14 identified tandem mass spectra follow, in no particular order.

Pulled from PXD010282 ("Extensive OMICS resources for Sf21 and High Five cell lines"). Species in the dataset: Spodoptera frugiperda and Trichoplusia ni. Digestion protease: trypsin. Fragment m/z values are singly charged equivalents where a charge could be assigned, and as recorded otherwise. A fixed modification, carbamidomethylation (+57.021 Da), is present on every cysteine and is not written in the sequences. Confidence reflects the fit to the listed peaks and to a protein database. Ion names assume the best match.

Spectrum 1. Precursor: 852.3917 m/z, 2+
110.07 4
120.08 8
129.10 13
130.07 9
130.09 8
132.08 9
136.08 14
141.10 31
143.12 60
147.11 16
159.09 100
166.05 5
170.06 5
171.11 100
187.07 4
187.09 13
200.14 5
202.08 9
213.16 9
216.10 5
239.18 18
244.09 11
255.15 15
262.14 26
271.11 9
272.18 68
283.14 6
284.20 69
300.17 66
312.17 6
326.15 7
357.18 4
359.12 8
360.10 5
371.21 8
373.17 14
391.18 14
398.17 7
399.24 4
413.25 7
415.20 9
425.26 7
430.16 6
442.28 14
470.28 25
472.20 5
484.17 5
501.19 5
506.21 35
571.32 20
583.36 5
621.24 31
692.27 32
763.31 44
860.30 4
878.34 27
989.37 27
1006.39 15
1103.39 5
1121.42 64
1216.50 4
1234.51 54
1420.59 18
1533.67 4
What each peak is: y1 +K 147.11; y2 +D 262.14; y3 +E 391.18; y4 +D 506.21; y5 +D 621.24; y6 +A 692.27; y7 +A 763.31; y8 +D 878.34; y9 +Q 1006.39; y10 +D 1121.42; y11 +L 1234.51; y12 +W 1420.59; y13 +L 1533.67; b2 +AV 171.11; b3 +L 284.20; b4 +W 470.28; b5 +L 583.36; y1-H2O 129.10; y1-NH3 130.09; y3-H2O 373.17; y9-NH3 989.37; y11-H2O 1216.50; a2 143.12; a4 442.28; int DA 187.07; int VL 213.16; int DQ-CO 216.10; int DQ 244.09; int LW-CO 272.18; int LW 300.17; int DQD 359.12; int DDE 360.10; int VLW 399.24; int LWL 413.25; int WLD 415.20; int DQDA 430.16; int LDQD 472.20; immonium W 159.09
Likeliest peptide: AVLWLDQDAADDEDK
Match confidence: secure
Alternative assignments: none close
Organism: Spodoptera frugiperda

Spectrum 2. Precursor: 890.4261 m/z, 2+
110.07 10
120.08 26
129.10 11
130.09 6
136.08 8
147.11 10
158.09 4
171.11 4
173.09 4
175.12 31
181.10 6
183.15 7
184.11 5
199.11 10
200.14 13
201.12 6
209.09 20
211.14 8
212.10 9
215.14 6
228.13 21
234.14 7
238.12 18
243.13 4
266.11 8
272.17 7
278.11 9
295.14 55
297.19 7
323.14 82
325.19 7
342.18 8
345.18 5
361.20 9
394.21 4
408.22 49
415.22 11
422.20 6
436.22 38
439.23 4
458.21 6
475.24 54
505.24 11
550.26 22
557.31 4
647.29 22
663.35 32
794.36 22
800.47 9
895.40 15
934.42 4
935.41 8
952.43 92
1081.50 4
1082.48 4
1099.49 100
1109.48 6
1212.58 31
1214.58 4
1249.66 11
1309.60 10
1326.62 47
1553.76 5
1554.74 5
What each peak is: y1 +R 175.12; y2 +W 361.20; y3 +N 475.24; y5 +GD 647.29; y6 +F 794.36; y7 +T 895.40; y8 +G 952.43; y9 +F 1099.49; y10 +L 1212.58; y11 +N 1326.62; y14 +GGL 1553.76; y1-NH3 158.09; y3-NH3 458.21; y8-H2O 934.42; y11-NH3 1309.60; b2-H2O 209.09; b3-H2O 266.11; b4-H2O 323.14; b5-H2O 436.22; b7-H2O 663.35; a2 199.11; int GL 171.11; int LN-CO 200.14; int PGG 212.10; int LN 228.13; int PGGL 325.19; int GGLN 342.18; int PGGLN 439.23; immonium F 120.08
Likeliest peptide: EPGGLNLFGTFGDNWR
Match confidence: secure
Alternative assignments: none close

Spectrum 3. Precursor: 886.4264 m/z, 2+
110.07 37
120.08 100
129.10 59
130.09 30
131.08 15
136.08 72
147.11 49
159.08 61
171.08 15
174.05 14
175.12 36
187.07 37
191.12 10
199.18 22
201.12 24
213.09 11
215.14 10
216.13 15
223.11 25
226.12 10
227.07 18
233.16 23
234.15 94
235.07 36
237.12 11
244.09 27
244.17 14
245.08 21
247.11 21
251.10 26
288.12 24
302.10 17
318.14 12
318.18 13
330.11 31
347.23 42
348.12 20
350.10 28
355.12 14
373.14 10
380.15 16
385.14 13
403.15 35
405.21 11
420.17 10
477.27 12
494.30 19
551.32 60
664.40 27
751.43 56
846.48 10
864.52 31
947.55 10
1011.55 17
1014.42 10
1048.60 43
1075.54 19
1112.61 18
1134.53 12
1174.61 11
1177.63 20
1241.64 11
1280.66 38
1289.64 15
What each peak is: y1 +K 147.11; y2 +S 234.15; y3 +I 347.23; y4 +F 494.30; y5 +G 551.32; y6 +L 664.40; y7 +S 751.43; y8 +L 864.52; y9 +M[Oxidation] 1011.55; y10 +T 1112.61; y11 +E 1241.64; b2 +TG 159.08; b3 +E 288.12; b4 +D 403.15; y1-H2O 129.10; y1-NH3 130.09; y2-H2O 216.13; y4-NH3 477.27; y9-CH4SO 947.55; y10-CH4SO 1048.60; b4-H2O 385.14; a2 131.08; int GE 187.07; int LS 201.12; int ED-H2O 227.07; int DQ 244.09; int ED 245.08; int GED 302.10; int LGF 318.18; int EDQ-H2O 355.12; int EDQ 373.14; int SLGF 405.21; immonium F 120.08
Likeliest peptide: TGEDQETM[Oxidation]LSLGFISK
Match confidence: secure
Alternative assignments: none close

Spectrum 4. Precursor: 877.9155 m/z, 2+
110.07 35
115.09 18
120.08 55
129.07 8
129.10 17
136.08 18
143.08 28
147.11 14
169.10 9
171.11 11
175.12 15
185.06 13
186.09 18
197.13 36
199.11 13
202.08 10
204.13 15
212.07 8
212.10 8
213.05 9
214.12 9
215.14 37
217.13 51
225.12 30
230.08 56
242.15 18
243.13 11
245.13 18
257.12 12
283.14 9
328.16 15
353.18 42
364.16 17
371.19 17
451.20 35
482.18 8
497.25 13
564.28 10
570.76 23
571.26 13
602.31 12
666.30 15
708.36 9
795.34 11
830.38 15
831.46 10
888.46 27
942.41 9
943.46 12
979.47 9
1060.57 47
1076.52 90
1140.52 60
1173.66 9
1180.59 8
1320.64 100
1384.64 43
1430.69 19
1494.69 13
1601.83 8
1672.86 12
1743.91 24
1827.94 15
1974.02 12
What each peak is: y1 +R 175.12; y3 +CM[Oxidation] 482.18; y5 +AL 666.30; y6 +E 795.34; y7 +F 942.41; y9 +PT 1140.52; y9^2+ 570.76; y11 +PF 1384.64; b2 +EL 243.13; b3 +Q 371.19; y5-CH4SO 602.31; y8-CH4SO 979.47; y9-CH4SO 1076.52; y11-CH4SO 1320.64; y12-H2O 1494.69; b2-H2O 225.12; b3-H2O 353.18; b8-NH3 943.46; a2 215.14; immonium F 120.08
Likeliest peptide: ELQPFPTFEALCM[Oxidation]R
Match confidence: secure
Alternative assignments: none close
Organism: Spodoptera frugiperda

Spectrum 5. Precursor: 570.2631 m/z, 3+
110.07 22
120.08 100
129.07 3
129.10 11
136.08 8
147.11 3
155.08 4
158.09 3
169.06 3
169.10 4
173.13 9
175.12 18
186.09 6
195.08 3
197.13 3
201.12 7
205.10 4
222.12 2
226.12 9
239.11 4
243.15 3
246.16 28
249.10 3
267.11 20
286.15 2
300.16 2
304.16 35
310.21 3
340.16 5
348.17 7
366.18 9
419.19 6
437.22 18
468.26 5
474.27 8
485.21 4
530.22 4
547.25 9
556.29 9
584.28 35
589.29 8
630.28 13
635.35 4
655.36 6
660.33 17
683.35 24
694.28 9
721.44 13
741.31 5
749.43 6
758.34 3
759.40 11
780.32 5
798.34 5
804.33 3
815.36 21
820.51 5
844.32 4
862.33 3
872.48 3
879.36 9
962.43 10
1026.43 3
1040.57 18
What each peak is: y1 +R 175.12; y2 +E 304.16; y3 +D 419.19; y4 +Q 547.25; y5 +M[Oxidation] 694.28; y7 +GQ 879.36; y8 +F 1026.43; b2 +HE 267.11; b3 +V 366.18; b4 +A 437.22; b5 +F 584.28; b6 +V 683.35; y1-NH3 158.09; y2-H2O 286.15; y4-NH3 530.22; y5-CH4SO 630.28; y6-CH4SO 758.34; y6-H2O 804.33; y7-CH4SO 815.36; y7-NH3 862.33; y8-CH4SO 962.43; b2-H2O 249.10; b3-H2O 348.17; a2 239.11; a5 556.29; a6 655.36; int GQ 186.09; int FG 205.10; int EVA 300.16; immonium H 110.07; immonium F 120.08
Likeliest peptide: HEVAFVFGQM[Oxidation]QDER
Match confidence: secure
Alternative assignments: none close

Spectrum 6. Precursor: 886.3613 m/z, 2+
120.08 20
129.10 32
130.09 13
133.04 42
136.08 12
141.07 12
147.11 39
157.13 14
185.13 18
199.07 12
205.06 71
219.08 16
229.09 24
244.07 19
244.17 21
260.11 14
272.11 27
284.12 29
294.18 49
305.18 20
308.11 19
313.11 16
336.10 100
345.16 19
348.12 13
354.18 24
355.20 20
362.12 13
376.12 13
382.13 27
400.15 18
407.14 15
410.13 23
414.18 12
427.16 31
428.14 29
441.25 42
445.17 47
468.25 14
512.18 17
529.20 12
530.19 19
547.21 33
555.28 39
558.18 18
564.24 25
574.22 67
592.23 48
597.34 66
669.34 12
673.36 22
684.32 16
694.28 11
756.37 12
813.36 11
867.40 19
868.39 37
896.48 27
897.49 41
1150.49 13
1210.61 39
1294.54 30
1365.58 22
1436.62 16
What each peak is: y1 +K 147.11; y3 +SA 305.18; y4 +Y 468.25; y6 +ES 684.32; y7 +E 813.36; y10 +SSY 1150.49; y12 +GS 1294.54; y13 +A 1365.58; y14 +A 1436.62; b2 +M[Oxidation]G 205.06; b3 +M 336.10; b4 +A 407.14; y1-H2O 129.10; y1-NH3 130.09; b2-CH4SO 141.07; b3-CH4SO 272.11; b5-CH4SO 414.18; a3 308.11; int GMA 260.11; immonium Y 136.08
Likeliest peptide: M[Oxidation]GMAAGSSSYEESYSAK
Match confidence: probable
Alternative assignments: MGM[Oxidation]AAGSSSYEESYSAK (outside chance)
Same sequence; the site is what is uncertain.

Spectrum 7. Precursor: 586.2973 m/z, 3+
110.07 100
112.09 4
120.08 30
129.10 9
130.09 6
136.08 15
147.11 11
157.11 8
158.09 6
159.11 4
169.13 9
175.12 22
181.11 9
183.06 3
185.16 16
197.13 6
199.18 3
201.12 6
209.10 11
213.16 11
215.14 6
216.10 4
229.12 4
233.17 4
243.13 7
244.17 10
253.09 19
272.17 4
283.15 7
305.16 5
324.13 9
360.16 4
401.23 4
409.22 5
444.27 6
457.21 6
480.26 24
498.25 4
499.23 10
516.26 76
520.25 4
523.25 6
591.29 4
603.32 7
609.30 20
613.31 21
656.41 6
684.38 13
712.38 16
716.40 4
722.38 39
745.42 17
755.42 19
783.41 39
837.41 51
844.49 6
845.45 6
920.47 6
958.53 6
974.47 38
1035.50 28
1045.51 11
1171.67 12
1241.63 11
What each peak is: y1 +R 175.12; y3 +SF 409.22; y4 +A 480.26; y5 +E 609.30; y6 +L 722.38; y7 +D 837.41; y8 +H 974.47; y9 +A 1045.51; y9^2+ 523.25; y11 +PV 1241.63; b3 +RPF 401.23; b4 +D 516.26; b5 +P 613.31; b6 +V 712.38; b7 +A 783.41; b8 +H 920.47; b9 +D 1035.50; y1-H2O 157.11; y1-NH3 158.09; y2-NH3 305.16; y5-H2O 591.29; b4-H2O 498.25; b4-NH3 499.23; a6 684.38; a7 755.42; int PV-CO 169.13; int AH-CO 181.11; int PV 197.13; int DL-CO 201.12; int AH 209.10; int LE-CO 215.14; int DL 229.12; int LE 243.13; int HD 253.09; int AHD 324.13; int PFD 360.16; int PFDP 457.21; int PVAHD 520.25; immonium H 110.07; immonium R-NH3 112.09; immonium F 120.08
Likeliest peptide: RPFDPVAHDLEASFR
Match confidence: secure
Alternative assignments: none close

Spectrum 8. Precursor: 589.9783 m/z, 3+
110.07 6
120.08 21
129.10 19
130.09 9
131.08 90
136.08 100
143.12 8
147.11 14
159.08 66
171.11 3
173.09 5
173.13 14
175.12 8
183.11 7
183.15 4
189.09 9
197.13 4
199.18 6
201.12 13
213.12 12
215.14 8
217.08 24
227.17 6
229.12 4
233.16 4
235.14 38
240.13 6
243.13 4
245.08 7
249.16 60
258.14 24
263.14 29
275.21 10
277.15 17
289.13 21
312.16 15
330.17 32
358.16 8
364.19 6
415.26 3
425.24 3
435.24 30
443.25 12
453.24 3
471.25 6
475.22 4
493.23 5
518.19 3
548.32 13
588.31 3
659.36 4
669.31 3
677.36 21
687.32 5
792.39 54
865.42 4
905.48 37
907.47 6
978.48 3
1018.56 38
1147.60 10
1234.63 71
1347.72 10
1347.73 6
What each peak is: y1 +K 147.11; y2 +K 275.21; y3 +C 435.24; y4 +I 548.32; y5 +E 677.36; y6 +D 792.39; y7 +I 905.48; y7^2+ 453.24; y8 +L 1018.56; y9 +E 1147.60; y10 +S 1234.63; y11 +I 1347.72; b2 +SA 159.08; b3 +V 258.14; y1-H2O 129.10; y1-NH3 130.09; y5-H2O 659.36; b3-H2O 240.13; a2 131.08; int AV-CO 143.12; int AV 171.11; int IS-CO 173.13; int IS-H2O 183.11; int SE-CO 189.09; int LI-CO 199.18; int IS 201.12; int EL-CO 215.14; int SE 217.08; int LI 227.17; int ID 229.12; int VY-CO 235.14; int EL 243.13; int DE 245.08; int YI-CO 249.16; int VY 263.14; int YI 277.15; int CK 289.13; int ISE-H2O 312.16; int ISE 330.17; int IDE 358.16; int YIS 364.19; int ISEL 443.25; int ELID 471.25; int YISE 493.23; int DEIC 518.19; immonium Y 136.08
Likeliest peptide: SAVYISELIDEICKK
Match confidence: secure
Alternative assignments: none close
Organism: Spodoptera frugiperda

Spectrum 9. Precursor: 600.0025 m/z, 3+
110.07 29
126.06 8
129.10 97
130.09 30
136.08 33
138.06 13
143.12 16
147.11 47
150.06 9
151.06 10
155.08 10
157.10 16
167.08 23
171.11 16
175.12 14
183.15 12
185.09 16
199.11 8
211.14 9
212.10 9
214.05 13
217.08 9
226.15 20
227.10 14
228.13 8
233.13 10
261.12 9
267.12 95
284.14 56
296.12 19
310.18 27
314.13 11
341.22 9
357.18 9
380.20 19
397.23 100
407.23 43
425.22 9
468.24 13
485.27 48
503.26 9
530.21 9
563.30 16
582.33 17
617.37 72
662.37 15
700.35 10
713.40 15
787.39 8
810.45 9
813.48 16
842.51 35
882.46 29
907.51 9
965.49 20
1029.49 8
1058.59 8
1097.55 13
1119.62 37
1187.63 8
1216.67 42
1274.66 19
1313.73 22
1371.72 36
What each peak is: y1 +K 147.11; y2 +Y 310.18; y3 +P 407.23; y5 +PI 617.37; y10 1119.62; y11 +P 1216.67; y12 +P 1313.73; b4 485.27; b5 +P 582.33; y1-H2O 129.10; y1-NH3 130.09; b4-NH3 468.24; int PGG 212.10; int QDL 357.18; int PGGYK 503.26; immonium Y 136.08
Likeliest peptide: KQDLPPPGGYKPIPYK
Match confidence: probable
Alternative assignments: none close

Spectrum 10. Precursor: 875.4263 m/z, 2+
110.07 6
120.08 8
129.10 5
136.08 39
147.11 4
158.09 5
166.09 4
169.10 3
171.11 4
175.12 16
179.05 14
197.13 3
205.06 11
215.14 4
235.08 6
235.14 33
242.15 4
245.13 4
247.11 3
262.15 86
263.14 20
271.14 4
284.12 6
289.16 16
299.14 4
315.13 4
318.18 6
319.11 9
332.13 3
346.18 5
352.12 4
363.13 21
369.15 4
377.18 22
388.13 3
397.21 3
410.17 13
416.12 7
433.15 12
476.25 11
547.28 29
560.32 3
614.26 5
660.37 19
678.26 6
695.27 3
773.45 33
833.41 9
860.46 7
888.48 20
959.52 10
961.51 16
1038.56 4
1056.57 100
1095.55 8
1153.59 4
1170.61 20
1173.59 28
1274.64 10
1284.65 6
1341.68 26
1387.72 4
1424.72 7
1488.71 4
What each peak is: y1 +R 175.12; y2 +N 289.16; y7 860.46; y8 +T 961.51; y10 +PD 1173.59; y11 +T 1274.64; y12 +I 1387.72; b2 +M[Oxidation]S 235.08; b3 +Q 363.13; y1-NH3 158.09; b3-CH4SO 299.14; immonium F 120.08
Likeliest peptide: M[Oxidation]SQITPDTPVLFDNR
Match confidence: secure
Alternative assignments: none close

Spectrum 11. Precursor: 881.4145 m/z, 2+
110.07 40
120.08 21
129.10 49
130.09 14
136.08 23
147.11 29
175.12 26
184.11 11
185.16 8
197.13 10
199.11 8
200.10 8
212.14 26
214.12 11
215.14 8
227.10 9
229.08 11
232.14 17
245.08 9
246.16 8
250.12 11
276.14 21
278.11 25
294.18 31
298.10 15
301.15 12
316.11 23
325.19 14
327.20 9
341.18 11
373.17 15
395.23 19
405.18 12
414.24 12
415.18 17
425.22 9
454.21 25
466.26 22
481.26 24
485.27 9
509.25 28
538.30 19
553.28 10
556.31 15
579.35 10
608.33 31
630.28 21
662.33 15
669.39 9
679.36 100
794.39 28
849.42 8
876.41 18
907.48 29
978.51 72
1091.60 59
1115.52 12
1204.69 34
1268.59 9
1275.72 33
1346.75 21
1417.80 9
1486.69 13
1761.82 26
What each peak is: y1 +K 147.11; y2 +F 294.18; y3 +T 395.23; y4 +A 466.26; y5 +L 579.35; y9 1115.52; y12 +EEL 1486.69; b2 +M[Oxidation]K 276.14; b3 +E 405.18; y1-H2O 129.10; y1-NH3 130.09; b2-CH4SO 212.14; b3-CH4SO 341.18; b5-NH3 630.28; precursor 1761.82; immonium F 120.08; immonium Y 136.08
Likeliest peptide: M[Oxidation]KEELEDEYLATFK
Match confidence: secure
Alternative assignments: none close

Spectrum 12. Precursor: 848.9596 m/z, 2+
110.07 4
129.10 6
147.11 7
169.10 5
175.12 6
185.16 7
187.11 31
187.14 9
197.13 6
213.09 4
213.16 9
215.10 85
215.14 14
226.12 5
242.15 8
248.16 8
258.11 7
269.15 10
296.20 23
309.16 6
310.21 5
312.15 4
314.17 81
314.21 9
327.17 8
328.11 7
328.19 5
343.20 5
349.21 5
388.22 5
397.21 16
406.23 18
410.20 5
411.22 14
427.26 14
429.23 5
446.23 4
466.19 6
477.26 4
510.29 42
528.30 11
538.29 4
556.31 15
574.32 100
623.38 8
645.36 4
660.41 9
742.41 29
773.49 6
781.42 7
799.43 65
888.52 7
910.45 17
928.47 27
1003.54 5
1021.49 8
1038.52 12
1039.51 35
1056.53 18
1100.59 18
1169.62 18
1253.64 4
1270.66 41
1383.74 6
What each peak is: y1 +K 147.11; y2 +T 248.16; y3 +T 349.21; y4 +G 406.23; y5 +A 477.26; y6 +P 574.32; y7 +A 645.36; y8 +P 742.41; y9 +G 799.43; y10 +E 928.47; y11 +Q 1056.53; y12 +I 1169.62; y13 +T 1270.66; y14 +L 1383.74; b2 +DV 215.10; b3 +V 314.17; b4 +L 427.26; b5 +T 528.30; y1-H2O 129.10; y4-H2O 388.22; y6-H2O 556.31; y9-H2O 781.42; y11-H2O 1038.52; y11-NH3 1039.51; y13-NH3 1253.64; b5-H2O 510.29; b6-H2O 623.38; a2 187.11; int PA 169.10; int VL-CO 185.16; int VL 213.16; int GPA 226.12; int IQ 242.15; int QE 258.11; int VLT-H2O 296.20; int VLT 314.21; int PAGT 327.17; int TIQ 343.20
Likeliest peptide: DVVLTIQEGPAPAGTTK
Match confidence: secure
Alternative assignments: none close

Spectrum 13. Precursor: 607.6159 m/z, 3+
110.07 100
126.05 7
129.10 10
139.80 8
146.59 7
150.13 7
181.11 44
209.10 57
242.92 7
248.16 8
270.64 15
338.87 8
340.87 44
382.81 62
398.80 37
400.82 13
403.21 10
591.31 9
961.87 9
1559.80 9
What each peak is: y2 +TK 248.16; y5 +TNQ 591.31; b2 +HA 209.10; b4 +PP 403.21; b5^2+ +H 270.64; y1-H2O 129.10; a2 181.11; immonium H 110.07
Likeliest peptide: HAPPHGSSGCLETNQTK
Match confidence: probable
Alternative assignments: none close
Organism: Spodoptera frugiperda

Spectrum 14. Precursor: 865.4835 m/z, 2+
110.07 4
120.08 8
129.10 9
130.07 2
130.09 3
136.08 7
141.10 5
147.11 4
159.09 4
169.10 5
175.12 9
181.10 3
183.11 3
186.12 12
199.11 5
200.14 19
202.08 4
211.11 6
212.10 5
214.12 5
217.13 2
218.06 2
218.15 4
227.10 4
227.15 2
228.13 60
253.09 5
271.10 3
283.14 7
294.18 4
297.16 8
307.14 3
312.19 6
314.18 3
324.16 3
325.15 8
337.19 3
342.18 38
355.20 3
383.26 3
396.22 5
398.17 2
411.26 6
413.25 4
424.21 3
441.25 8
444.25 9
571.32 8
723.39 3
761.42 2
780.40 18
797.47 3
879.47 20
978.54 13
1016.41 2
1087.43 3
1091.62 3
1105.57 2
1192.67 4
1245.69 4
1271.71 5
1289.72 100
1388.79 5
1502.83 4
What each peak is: y1 +R 175.12; y8 780.40; y9 +V 879.47; y10 +V 978.54; y11 +L 1091.62; y12 +T 1192.67; y13 +P 1289.72; y14 +V 1388.79; y15 +N 1502.83; b2 +NL 228.13; b3 +N 342.18; b4 +V 441.25; y13-H2O 1271.71; b2-NH3 211.11; b3-H2O 324.16; b3-NH3 325.15; b4-NH3 424.21; a2 200.14; a3 314.18; a4 413.25; int PT-H2O 181.10; int NV-CO 186.12; int PT 199.11; int NV 214.12; int PTL-H2O 294.18; int PTL 312.19; int VPTL 411.26; immonium Y 136.08
Likeliest peptide: NLNVPTLVVGGGGYTLR
Match confidence: secure
Alternative assignments: none close